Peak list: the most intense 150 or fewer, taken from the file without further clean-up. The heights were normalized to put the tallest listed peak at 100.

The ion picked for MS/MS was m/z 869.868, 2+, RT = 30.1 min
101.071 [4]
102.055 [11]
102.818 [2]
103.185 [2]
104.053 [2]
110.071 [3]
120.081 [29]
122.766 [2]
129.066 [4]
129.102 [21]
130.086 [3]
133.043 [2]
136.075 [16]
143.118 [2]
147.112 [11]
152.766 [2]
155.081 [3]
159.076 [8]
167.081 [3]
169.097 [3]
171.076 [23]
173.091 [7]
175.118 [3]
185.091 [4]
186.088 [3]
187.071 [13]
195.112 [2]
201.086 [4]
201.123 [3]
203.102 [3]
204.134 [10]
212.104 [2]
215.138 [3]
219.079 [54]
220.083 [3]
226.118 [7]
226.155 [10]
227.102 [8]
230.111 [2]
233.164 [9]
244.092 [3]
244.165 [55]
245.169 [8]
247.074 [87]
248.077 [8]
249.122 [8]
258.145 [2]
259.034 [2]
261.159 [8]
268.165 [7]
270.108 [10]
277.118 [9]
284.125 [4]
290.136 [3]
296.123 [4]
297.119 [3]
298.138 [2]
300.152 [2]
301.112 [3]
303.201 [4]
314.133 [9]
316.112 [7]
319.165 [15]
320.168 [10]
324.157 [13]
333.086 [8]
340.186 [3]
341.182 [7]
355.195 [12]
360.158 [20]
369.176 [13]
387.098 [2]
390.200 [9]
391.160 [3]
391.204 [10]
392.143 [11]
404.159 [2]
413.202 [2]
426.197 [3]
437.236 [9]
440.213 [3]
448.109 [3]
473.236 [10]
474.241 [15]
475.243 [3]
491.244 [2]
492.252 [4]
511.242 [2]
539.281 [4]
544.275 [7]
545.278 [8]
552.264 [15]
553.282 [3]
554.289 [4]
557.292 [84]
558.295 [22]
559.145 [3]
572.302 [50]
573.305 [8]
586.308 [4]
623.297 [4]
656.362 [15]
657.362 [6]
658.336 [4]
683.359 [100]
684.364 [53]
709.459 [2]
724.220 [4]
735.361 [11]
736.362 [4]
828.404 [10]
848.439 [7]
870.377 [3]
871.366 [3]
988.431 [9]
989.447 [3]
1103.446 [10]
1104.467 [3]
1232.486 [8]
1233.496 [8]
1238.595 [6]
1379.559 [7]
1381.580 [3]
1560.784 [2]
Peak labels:
ion	m/z
y1 +K	147.112
y2 +P	244.165
y5 +PSE	557.292
y6 +V	656.362
y8 +GD	828.404
y9 +C[+57.0215]	988.431
y10 +D	1103.446
y11 +E	1232.486
y12 +F	1379.559
b2 +DM	247.074
b3 +I	360.158
y1-H2O	129.102
y1-NH3	130.086
y2-H2O	226.155
y3-H2O	355.195
y5-H2O	539.281
a2	219.079
int(PSE-H2O)	296.123
int(PSE)	314.133
int(DC[+57.0215]G)	333.086
int(GDVP)	369.176
int(IFE)	390.200
int(FED)	392.143
int(VPSE)	413.202
int(DC[+57.0215]GD)	448.109
imm. E	102.055
imm. M	104.053
imm. F	120.081
imm. C(cam)	133.043
a2 isotope	220.083
y2 isotope	245.169
b2 isotope	248.077
y5 isotope	558.295
y6 isotope	657.362
y11 isotope	1233.496
Sequences that fit: {"DMIFEDC[+57.0215]GDVPSEPK": 0.99}
Modified residues: carbamidomethylation on C7 | Molecular formula: C73H111N17O28S2 | Monoisotopic mass: 1737.7226 Da | Intensity explained: 47% | Bonds covered: 10 of 14 | Source protein: Sodium/potassium-transporting ATPase subunit beta-1 (ATP1B1, P05026) | Location: 120-134 | Species: Homo sapiens | Order not shown by the fragments: D1-M2, G8-D9, P11-E13

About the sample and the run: The biological material was derived from Homo sapiens. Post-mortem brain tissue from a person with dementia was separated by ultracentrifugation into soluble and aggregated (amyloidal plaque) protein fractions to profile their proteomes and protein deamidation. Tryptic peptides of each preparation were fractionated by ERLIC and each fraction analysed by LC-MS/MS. The sample: run type: fraction series; material: post-mortem brain tissue; clinical group: dementia; fraction: ERLIC fraction 17. Ions fragmented via HCD.